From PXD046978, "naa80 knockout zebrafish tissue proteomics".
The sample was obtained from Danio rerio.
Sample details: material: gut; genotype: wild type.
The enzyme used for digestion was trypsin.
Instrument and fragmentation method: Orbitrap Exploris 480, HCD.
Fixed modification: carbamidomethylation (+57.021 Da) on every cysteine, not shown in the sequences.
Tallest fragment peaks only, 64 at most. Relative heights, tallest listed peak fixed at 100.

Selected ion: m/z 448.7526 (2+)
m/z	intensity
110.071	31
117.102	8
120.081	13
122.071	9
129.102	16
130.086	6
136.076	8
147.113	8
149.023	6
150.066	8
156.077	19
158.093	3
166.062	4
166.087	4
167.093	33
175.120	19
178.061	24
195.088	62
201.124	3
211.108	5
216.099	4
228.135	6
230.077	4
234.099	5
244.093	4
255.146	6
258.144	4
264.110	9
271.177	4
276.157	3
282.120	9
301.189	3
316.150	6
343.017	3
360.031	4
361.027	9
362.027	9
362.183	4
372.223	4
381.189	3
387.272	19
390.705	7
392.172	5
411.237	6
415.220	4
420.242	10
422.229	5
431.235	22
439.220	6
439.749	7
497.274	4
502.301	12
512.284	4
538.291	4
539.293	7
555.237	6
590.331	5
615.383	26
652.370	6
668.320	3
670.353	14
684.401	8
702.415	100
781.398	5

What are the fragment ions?
m/z 702.415: y6
m/z 195.088: b2
m/z 167.093: a2
m/z 110.071: Imm-H
m/z 615.383: y5
m/z 387.272: y3
m/z 175.120: y1
m/z 502.301: y4
m/z 420.242: y7^2+
m/z 282.120: b3
m/z 264.110: b3-H2O
m/z 684.401: y6-H2O
m/z 439.749: parent-H2O^2+
m/z 316.150: internal SID
m/z 411.237: y7-H2O^2+
m/z 271.177: y2-NH3
m/z 415.220: internal SIDV
m/z 201.124: internal SI
m/z 158.093: y1-NH3

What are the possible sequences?
GHSIDVIR
Conf.: 99%